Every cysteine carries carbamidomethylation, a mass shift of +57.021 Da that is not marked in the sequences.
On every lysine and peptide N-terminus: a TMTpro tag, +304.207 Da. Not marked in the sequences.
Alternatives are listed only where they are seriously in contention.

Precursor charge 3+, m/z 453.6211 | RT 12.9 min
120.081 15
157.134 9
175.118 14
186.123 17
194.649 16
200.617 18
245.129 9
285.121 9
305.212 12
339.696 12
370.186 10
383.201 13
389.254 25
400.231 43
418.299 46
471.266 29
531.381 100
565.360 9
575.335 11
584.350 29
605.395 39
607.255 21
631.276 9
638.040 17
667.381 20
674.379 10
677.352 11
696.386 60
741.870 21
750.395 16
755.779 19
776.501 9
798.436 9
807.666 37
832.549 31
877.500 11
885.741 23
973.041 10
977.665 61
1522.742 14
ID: LLPFLAPGAR 0.99
Monoisotopic mass: 1357.8406 Da | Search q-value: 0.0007 | From protein: Protein HGH1 homolog (HGH1, Q9BTY7) | Taxon: Homo sapiens | Precursor neutral mass: 1357.841 Da | Order not shown by the fragments: P3-F4, P7-A9
Fragment ions:
mz,ion
120.081,imm(F)
175.118,y1
200.617,y4 2+
305.212,cleaved tag
383.201,y4-NH3
400.231,y4
418.299,b1
471.266,y5
531.381,b2
584.350,y6

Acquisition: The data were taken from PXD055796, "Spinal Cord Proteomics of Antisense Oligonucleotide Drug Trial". The sample was taken from Homo sapiens. Sample details: run type: fraction series; material: spinal cord tissue; extract: high-pH reversed-phase peptide fraction; fraction: 54. Protease for the digest: trypsin. MS/MS on Orbitrap Astral, fragmentation by HCD.